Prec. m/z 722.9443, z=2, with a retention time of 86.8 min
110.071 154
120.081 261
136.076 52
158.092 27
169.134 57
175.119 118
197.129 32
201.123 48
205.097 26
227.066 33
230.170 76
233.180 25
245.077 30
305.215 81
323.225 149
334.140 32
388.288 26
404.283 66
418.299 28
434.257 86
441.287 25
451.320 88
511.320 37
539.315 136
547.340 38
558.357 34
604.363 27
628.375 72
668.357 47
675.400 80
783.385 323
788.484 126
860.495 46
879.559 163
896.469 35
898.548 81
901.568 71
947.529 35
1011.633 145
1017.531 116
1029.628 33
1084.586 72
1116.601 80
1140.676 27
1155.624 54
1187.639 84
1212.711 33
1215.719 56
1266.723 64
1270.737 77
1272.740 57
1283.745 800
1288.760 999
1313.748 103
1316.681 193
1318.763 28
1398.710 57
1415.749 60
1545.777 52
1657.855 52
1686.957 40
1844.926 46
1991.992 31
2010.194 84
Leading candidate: (+304.21)-EIGALLQQLR (0.90)
Mods: a TMTpro tag on the N-terminus; Monoisotopic mass: 1443.8734 Da; Cleavages seen: 8 of 9
Matched peaks: 158.092 -> y1-NH3 | 175.119 -> y1 | 305.215 -> cleaved tag | 434.257 -> b1 | 547.340 -> b2 | 604.363 -> b3 | 675.400 -> b4 | 788.484 -> b5 | 898.548 -> y8 | 901.568 -> b6 | 1011.633 -> y9 | 1029.628 -> b7

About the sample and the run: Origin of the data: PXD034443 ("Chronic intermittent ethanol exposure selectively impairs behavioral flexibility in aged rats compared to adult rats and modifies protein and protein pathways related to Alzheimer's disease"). The sample analysed here came from Rattus norvegicus. Recorded for this sample: material: hippocampus; time: young adult (8 weeks old at start); tmt mix: ethanol gavage and water gavage rats; fraction: 13. Proteolysis was carried out with trypsin. Spectra from Q Exactive HF.